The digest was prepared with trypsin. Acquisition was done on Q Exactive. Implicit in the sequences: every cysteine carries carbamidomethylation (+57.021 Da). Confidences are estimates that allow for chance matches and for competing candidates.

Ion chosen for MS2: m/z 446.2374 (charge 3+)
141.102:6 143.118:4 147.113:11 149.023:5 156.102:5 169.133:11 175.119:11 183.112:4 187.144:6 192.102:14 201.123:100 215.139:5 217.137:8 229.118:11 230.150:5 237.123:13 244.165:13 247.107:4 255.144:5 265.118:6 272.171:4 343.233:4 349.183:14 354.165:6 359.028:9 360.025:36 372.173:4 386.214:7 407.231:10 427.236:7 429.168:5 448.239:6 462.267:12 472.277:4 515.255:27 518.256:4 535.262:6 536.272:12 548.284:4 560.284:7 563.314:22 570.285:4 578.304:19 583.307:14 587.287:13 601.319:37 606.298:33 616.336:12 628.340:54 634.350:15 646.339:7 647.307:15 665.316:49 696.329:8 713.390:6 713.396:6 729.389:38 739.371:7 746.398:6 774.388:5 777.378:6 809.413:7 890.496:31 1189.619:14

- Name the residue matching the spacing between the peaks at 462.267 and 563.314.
  The match is threonine (T): gap 101.047, residue mass 101.048.

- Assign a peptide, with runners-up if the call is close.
  QRYSAPATLSSR
Probability correct: 99%

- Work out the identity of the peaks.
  {"y1": 175.12, "y3": 349.18, "y4": 462.27, "y10-NH3²⁺": 518.26, "b4": 535.26, "y5": 563.31, "a5": 578.30, "b5": 606.30, "y6-H2O": 616.34, "y6": 634.35, "y7-H2O": 713.40, "a7": 746.40, "b7": 774.39}

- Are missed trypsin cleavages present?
  The enzyme failed to cut after R2, giving a count of 1.

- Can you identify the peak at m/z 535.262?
  What appears at m/z 535.262 is b4, namely the first 4 residues (QRYS), charge 1+.

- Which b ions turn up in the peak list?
  b4, b5 and b7.

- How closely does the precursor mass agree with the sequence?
  The calculated m/z equals 446.2371; accordingly, the error equals +0.6 ppm.